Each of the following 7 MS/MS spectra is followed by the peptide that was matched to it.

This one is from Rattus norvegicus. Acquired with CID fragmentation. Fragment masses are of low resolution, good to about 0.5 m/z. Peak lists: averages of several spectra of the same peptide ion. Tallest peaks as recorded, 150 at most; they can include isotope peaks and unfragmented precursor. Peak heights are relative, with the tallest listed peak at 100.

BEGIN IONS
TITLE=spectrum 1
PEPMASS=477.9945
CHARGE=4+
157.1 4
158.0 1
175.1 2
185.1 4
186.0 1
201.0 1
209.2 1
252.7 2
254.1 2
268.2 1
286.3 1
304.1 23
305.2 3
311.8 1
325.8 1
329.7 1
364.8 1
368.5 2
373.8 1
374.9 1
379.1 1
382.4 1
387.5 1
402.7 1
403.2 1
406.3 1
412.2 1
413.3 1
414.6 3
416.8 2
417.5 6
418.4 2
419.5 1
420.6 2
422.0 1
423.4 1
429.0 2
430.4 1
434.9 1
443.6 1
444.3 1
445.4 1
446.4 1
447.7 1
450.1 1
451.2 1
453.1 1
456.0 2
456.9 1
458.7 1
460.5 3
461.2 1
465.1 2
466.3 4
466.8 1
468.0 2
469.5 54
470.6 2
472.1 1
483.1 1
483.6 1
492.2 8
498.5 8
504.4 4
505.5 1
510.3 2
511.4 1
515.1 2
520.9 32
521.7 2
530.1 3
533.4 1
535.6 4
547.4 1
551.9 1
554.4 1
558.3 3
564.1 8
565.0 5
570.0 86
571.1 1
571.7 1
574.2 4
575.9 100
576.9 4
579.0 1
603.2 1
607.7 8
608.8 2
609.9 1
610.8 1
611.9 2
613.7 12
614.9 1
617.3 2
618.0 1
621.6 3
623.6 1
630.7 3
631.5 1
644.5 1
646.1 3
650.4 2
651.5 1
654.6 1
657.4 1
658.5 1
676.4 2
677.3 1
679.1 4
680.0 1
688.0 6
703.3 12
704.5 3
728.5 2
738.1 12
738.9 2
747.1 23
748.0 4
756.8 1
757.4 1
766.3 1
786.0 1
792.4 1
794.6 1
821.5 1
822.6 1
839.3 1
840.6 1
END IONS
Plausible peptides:
#1 ALGHGVDLGHIYGDSLER (99%)
Fragment matches: 185.1 is b2; 304.1 is y2; 417.5 is y3; 418.4 is y3 iso1; 469.5 is b14³⁺; 492.2 is y13³⁺; 504.4 is y4; 505.5 is y4 iso1; 575.9 is y16³⁺; 613.7 is y17³⁺; 630.7 is y11²⁺; 646.1 is b13²⁺; 650.4 is b7; 688.0 is y12²⁺; 703.3 is b14²⁺; 747.1 is b15²⁺

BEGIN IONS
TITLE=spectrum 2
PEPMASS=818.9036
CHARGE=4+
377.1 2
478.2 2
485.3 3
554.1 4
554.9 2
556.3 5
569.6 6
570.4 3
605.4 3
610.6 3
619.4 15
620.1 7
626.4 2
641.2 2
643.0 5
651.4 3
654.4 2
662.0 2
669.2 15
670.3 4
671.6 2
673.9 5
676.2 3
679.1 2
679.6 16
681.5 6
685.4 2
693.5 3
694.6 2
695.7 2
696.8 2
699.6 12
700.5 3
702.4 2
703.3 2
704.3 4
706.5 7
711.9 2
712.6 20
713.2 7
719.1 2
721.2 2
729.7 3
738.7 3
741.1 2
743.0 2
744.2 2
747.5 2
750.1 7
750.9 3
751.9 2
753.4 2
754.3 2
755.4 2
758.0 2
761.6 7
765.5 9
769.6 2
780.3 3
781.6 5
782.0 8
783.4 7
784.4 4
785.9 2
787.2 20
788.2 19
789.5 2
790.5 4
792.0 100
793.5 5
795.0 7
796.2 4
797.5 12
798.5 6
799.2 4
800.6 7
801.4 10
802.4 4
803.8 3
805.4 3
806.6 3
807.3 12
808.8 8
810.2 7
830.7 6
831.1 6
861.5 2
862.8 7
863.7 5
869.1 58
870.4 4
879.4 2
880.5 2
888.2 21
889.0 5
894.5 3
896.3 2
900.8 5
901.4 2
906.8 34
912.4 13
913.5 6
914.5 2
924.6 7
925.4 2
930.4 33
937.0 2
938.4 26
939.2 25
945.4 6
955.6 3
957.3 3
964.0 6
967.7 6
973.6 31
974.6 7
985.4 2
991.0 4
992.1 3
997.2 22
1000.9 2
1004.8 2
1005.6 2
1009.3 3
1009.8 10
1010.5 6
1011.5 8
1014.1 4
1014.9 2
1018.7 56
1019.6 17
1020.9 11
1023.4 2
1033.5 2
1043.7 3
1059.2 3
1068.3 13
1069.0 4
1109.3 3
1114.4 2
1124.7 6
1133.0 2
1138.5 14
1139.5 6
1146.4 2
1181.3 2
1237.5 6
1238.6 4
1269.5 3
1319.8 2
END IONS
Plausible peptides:
#1 GGVAAEALKDPEVC[Carbamidomethyl]TDPSQLTTHAMGVNIYK (99%)
Fragment matches: 485.3 is b6; 556.3 is b7; 619.4 is b13²⁺ or y5-NH3; 669.2 is b8; 670.3 is b8 iso1; 679.6 is y18³⁺; 699.6 is b14²⁺; 712.6 is y19³⁺; 782.0 is y14²⁺ or y21-H2O³⁺; 797.5 is b9; 798.5 is b9 iso1; 807.3 is b16²⁺ or y7-NH3; 869.1 is y23³⁺; 888.2 is y16²⁺; 906.8 is y24³⁺; 912.4 is b10; 913.5 is b10 iso1; 930.4 is y25³⁺; 938.4 is y17²⁺; 973.6 is y26³⁺; 997.2 is y27³⁺; 1018.7 is y18²⁺; 1068.3 is y19²⁺; 1138.5 is b12; 1139.5 is b12 iso1; 1237.5 is b13

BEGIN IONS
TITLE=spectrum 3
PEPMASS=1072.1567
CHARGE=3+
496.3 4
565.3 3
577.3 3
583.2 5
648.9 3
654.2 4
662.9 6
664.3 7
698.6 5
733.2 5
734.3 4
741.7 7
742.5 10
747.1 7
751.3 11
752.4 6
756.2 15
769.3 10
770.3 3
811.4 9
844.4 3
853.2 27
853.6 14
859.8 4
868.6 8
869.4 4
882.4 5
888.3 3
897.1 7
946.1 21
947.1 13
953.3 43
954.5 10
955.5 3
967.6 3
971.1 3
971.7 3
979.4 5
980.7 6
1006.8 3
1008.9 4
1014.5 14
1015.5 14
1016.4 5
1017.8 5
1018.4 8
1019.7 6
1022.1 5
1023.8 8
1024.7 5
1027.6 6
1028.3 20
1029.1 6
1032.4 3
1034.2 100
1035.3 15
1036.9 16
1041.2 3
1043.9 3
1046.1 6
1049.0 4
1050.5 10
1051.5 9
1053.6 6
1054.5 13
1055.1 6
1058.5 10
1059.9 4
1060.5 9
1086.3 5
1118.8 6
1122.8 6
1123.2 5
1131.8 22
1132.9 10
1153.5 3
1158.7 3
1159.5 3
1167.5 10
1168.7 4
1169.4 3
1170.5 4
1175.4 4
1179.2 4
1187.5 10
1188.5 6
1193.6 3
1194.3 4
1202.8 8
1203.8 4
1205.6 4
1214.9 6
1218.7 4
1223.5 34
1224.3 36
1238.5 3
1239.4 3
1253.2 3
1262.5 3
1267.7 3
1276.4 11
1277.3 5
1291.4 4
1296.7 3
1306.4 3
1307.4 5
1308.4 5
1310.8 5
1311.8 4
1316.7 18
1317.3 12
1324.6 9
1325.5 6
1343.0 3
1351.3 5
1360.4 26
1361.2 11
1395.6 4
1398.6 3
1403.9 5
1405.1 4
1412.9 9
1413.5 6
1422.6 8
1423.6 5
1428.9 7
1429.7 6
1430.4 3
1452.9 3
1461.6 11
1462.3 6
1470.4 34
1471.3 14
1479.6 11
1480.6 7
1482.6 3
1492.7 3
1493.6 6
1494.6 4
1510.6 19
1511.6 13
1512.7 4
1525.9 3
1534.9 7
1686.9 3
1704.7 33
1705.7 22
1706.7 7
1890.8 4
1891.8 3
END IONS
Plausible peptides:
#1 DGWHSWPIAHHWPQGPSAVDAAFSWDEK (99%)
Fragment matches: 577.3 is y4; 583.2 is b5; 664.3 is y5; 751.3 is b6-H2O; 752.4 is b6-H2O iso1; 756.2 is b12²⁺; 769.3 is b6; 770.3 is b6 iso1; 811.4 is y6; 853.2 is y16²⁺; 882.4 is y7; 946.1 is y17²⁺; 953.3 is y8; 979.4 is b8; 1014.5 is y18²⁺; 1034.2 is y27³⁺; 1050.5 is b9; 1131.8 is b20²⁺; 1167.5 is y10; 1168.7 is y10 iso1; 1187.5 is b10; 1188.5 is b10 iso1; 1202.8 is b22²⁺; 1223.5 is y22²⁺; 1238.5 is y11; 1239.4 is y11 iso1; 1276.4 is b23²⁺; 1316.7 is y23²⁺; 1324.6 is b11; 1360.4 is y24²⁺; 1412.9 is b25²⁺; 1422.6 is y13; 1423.6 is y13 iso1; 1470.4 is b26²⁺; 1479.6 is y14; 1480.6 is y14 iso1; 1510.6 is b12; 1511.6 is b12 iso1; 1704.7 is y16; 1705.7 is y16 iso1; 1890.8 is y17; 1891.8 is y17 iso1

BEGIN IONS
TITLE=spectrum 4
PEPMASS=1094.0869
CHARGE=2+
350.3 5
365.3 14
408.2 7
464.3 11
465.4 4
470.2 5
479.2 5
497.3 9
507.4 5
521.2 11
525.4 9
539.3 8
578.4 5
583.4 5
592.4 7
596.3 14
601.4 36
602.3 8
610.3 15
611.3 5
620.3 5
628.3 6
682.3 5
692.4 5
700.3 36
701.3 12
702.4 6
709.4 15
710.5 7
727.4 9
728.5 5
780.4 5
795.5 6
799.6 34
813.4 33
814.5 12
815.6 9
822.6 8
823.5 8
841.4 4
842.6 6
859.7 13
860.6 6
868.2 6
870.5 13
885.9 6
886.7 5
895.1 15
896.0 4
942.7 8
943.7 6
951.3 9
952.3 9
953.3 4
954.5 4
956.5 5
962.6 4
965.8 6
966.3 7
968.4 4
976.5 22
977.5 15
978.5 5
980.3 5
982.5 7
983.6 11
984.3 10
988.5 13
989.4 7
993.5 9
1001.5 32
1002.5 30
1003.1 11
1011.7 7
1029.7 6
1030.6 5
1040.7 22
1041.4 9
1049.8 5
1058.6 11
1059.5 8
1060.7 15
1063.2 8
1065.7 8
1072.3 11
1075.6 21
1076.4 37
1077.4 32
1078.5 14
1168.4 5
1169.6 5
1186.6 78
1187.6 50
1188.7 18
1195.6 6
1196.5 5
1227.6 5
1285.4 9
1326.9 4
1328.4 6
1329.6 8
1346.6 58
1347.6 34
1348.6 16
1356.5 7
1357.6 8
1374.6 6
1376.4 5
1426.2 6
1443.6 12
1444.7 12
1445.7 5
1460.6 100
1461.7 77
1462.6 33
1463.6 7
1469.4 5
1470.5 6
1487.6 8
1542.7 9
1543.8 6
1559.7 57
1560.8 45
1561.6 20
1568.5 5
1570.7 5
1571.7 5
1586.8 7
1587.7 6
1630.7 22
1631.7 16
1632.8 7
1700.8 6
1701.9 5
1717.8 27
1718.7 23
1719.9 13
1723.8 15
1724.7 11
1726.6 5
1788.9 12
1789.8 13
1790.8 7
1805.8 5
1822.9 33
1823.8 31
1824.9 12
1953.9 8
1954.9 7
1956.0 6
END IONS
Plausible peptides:
#1 AITIASAVNC[Carbamidomethyl]PLYIVHVMSK (99%)
Fragment matches: 464.3 is y4; 465.4 is y4 iso1; 470.2 is b5; 539.3 is b6-H2O; 601.4 is y5; 602.3 is y5 iso1; 610.3 is b7-H2O; 628.3 is b7; 682.3 is y6-H2O; 700.3 is y6; 701.3 is y6 iso1; 709.4 is b8-H2O; 710.5 is b8-H2O iso1; 727.4 is b8; 728.5 is b8 iso1; 780.4 is y13²⁺; 813.4 is y7; 814.5 is y7 iso1; 841.4 is b9; 895.1 is y16²⁺; 976.5 is y8; 977.5 is y8 iso1; 1001.5 is b10; 1058.6 is y19²⁺; 1169.6 is y10-NH3; 1186.6 is y10; 1187.6 is y10 iso1; 1329.6 is y11-NH3; 1346.6 is y11; 1347.6 is y11 iso1; 1357.6 is b13-NH3; 1374.6 is b13; 1443.6 is y12-NH3; 1444.7 is y12-NH3 iso1; 1460.6 is y12; 1461.7 is y12 iso1; 1487.6 is b14; 1542.7 is y13-NH3; 1543.8 is y13-NH3 iso1; 1559.7 is y13; 1560.8 is y13 iso1; 1586.8 is b15; 1587.7 is b15 iso1; 1630.7 is y14; 1631.7 is y14 iso1; 1700.8 is y15-NH3; 1701.9 is y15-NH3 iso1; 1717.8 is y15; 1718.7 is y15 iso1; 1723.8 is b16; 1724.7 is b16 iso1; 1788.9 is y16; 1789.8 is y16 iso1; 1805.8 is b17-NH3; 1822.9 is b17; 1823.8 is b17 iso1; 1953.9 is b18; 1954.9 is b18 iso1

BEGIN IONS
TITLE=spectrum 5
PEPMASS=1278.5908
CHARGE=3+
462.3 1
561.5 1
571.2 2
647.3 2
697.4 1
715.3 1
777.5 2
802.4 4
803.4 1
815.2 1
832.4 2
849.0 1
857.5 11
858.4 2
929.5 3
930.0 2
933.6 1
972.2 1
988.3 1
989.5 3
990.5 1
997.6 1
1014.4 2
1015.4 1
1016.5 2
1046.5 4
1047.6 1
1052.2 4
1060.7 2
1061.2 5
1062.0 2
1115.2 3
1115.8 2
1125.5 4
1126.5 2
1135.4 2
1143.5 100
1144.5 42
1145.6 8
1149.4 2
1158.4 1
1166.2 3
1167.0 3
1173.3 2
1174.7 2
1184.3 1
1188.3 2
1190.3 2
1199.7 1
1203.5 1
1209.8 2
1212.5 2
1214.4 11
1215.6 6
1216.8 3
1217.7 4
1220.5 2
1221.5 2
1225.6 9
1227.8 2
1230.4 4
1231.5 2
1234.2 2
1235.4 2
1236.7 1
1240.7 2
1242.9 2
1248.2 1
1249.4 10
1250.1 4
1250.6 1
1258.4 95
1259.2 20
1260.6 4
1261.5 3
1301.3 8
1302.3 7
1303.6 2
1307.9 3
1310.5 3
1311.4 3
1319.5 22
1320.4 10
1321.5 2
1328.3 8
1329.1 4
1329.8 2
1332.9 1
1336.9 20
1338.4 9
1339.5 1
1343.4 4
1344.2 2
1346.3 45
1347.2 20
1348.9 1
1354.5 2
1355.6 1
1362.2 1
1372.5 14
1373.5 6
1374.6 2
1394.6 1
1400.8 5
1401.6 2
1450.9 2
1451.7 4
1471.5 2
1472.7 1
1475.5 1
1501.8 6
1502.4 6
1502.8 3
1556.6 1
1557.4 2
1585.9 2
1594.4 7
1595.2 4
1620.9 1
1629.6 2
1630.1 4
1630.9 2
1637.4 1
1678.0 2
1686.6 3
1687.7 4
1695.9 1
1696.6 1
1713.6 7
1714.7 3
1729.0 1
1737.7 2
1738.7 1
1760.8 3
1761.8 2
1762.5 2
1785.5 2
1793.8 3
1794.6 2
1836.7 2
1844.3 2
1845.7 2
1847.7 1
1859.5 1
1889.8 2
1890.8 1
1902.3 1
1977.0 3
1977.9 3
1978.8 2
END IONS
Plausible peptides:
#1 ALEMMAGQTTDAVPSKESEGSPDTDAAPGPDTDVTLTK (99%)
Fragment matches: 857.5 is y17²⁺; 929.5 is y19²⁺; 989.5 is y9; 990.5 is y9 iso1; 1046.5 is y10; 1047.6 is y10 iso1; 1125.5 is y11-H2O; 1126.5 is y11-H2O iso1; 1143.5 is y11; 1144.5 is y11 iso1; 1166.2 is y23²⁺; 1167.0 is b23²⁺; 1214.4 is y12; 1215.6 is y12 iso1; 1217.7 is b24²⁺; 1220.5 is b12; 1221.5 is b12 iso1; 1258.4 is y25²⁺; 1301.3 is b26-H2O²⁺ or b13-H2O; 1310.5 is b26²⁺; 1319.5 is b13; 1320.4 is b13 iso1; 1336.9 is b27-H2O²⁺; 1346.3 is b27²⁺; 1594.4 is y32²⁺; 1629.6 is y33²⁺; 1713.6 is y17; 1714.7 is y17 iso1; 1793.8 is b36²⁺; 1977.0 is b19; 1977.9 is b19 iso1

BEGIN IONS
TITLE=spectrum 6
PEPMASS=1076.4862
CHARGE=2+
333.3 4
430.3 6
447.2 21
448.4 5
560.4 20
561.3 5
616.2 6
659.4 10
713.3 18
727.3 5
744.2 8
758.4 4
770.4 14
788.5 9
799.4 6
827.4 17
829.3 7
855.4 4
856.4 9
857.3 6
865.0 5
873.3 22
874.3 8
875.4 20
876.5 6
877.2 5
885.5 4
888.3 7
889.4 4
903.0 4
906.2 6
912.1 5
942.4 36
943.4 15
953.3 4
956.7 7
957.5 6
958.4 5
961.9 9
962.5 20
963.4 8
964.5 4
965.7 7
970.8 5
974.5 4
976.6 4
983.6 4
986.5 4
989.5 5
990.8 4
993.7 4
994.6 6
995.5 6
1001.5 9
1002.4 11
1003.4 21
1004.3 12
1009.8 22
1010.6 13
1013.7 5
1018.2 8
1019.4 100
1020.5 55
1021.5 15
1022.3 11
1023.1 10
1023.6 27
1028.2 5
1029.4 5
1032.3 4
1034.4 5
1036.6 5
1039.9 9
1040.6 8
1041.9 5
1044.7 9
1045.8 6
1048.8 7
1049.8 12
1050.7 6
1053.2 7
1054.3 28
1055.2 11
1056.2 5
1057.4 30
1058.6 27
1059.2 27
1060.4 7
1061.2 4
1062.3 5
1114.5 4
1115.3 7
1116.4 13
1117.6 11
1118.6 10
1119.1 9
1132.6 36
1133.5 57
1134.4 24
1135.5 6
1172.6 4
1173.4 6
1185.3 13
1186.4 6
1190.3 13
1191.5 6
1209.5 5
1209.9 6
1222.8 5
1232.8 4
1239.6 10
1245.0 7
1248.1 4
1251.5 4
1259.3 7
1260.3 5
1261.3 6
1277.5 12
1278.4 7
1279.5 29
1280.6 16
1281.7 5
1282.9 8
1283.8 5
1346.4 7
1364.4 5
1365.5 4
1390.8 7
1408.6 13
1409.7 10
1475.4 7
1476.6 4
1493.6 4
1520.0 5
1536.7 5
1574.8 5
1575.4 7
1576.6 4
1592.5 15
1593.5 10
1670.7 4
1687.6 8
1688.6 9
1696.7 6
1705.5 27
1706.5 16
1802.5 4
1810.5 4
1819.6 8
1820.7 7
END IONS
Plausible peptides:
#1 DPENC[Carbamidomethyl]QEFLGSSEVINWK (99%)
Fragment matches: 333.3 is y2; 430.3 is y3-NH3; 447.2 is y3; 448.4 is y3 iso1; 560.4 is y4; 561.3 is y4 iso1; 616.2 is b5; 659.4 is y5; 727.3 is b6-NH3; 744.2 is b6; 770.4 is y6-H2O; 788.5 is y6; 855.4 is b7-H2O; 856.4 is b7-NH3; 857.3 is b7-NH3 iso1; 873.3 is b7; 874.3 is b7 iso1; 875.4 is y7; 876.5 is y7 iso1; 962.5 is y8; 963.4 is y8 iso1; 1001.5 is y9-H2O; 1002.4 is b8-H2O; 1003.4 is b8-NH3; 1004.3 is b8-NH3 iso1; 1019.4 is y9; 1114.5 is y10-H2O; 1116.4 is b9-NH3; 1117.6 is b9-NH3 iso1; 1132.6 is y10; 1133.5 is b9; 1134.4 is b9 iso1; 1172.6 is b10-H2O; 1173.4 is b10-NH3; 1190.3 is b10; 1191.5 is b10 iso1; 1277.5 is b11; 1278.4 is b11 iso1; 1279.5 is y11; 1280.6 is y11 iso1; 1364.4 is b12; 1365.5 is b12 iso1; 1408.6 is y12; 1409.7 is y12 iso1; 1493.6 is b13; 1536.7 is y13; 1592.5 is b14; 1593.5 is b14 iso1; 1688.6 is b15-NH3; 1696.7 is y14

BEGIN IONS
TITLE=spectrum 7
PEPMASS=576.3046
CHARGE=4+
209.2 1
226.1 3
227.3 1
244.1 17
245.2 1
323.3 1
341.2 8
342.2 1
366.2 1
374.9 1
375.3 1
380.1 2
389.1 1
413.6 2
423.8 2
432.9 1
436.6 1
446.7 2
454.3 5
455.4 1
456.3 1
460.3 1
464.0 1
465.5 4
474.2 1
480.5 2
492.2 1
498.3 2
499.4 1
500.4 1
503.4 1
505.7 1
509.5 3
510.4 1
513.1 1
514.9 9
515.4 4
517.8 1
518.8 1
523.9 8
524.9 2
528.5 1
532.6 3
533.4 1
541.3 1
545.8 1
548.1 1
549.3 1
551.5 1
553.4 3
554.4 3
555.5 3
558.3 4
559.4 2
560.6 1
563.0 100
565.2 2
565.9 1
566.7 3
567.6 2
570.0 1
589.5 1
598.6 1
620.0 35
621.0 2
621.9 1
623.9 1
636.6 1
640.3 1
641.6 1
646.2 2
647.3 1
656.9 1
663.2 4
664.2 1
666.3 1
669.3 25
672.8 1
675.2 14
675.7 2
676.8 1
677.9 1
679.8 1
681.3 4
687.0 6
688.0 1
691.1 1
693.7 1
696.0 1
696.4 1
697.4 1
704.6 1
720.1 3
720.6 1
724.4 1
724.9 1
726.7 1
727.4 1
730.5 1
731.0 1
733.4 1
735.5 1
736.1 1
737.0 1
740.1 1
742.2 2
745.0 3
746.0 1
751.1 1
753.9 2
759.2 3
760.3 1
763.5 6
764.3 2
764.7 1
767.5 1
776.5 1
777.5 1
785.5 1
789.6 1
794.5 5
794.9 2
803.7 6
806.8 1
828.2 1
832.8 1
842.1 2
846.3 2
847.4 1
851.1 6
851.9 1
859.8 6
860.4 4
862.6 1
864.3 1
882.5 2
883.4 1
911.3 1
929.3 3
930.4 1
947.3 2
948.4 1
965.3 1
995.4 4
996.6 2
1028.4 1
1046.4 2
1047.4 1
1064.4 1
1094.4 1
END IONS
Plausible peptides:
#1 ESYHFLSTVIDDVVLPKDPK (99%)
Fragment matches: 244.1 is y2; 341.2 is y3-H2O; 523.9 is b9-H2O²⁺; 563.0 is y10²⁺; 620.0 is y11²⁺; 669.3 is y12²⁺; 720.1 is y13²⁺; 763.5 is y14²⁺